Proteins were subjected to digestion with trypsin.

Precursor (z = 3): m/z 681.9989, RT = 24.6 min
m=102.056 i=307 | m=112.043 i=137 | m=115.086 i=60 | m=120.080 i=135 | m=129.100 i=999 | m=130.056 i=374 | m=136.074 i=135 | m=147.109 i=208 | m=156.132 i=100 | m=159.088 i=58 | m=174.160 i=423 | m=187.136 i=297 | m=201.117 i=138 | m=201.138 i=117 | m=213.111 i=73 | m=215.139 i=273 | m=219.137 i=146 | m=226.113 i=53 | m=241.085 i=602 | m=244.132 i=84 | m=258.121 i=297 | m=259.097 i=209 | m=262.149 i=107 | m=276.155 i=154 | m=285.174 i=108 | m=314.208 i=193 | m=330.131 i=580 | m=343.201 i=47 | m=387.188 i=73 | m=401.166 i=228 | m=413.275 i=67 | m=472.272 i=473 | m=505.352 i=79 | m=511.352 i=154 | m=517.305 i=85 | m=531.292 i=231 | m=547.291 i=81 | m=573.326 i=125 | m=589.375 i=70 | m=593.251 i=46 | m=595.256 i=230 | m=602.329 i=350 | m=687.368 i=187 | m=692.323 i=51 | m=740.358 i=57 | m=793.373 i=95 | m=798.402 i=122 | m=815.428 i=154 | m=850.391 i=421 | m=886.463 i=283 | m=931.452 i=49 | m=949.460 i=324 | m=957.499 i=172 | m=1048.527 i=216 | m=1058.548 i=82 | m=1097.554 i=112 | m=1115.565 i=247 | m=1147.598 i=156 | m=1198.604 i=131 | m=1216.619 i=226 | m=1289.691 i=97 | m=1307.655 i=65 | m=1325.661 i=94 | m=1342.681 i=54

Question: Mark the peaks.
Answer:
y2	276.16
y4	472.27
y5	573.33
y6	687.37
y7	815.43
y8	886.46
y9	957.50
y10	1058.55
y11	1115.57
y12	1216.62
b2	259.10
b3	330.13
b4	401.17
y7-NH3	798.40
y11-H2O	1097.55
y12-H2O	1198.60
y19-NH3^2	949.46
b2-H2O	241.09
a1	102.06

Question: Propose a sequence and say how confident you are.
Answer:
- [Acetyl]-SEAAADLQTGTAAQNTPVEK	99%
Probable co-eluting peptide: TIVVVGTVTDDSR, charge 2, m/z 681.37; its peaks: b2 215.14, y2 262.15, b3 314.21, b4 413.28, y5 593.25, y6 692.32, y7 793.37, y8 850.39, y10 1048.53, y11 1147.60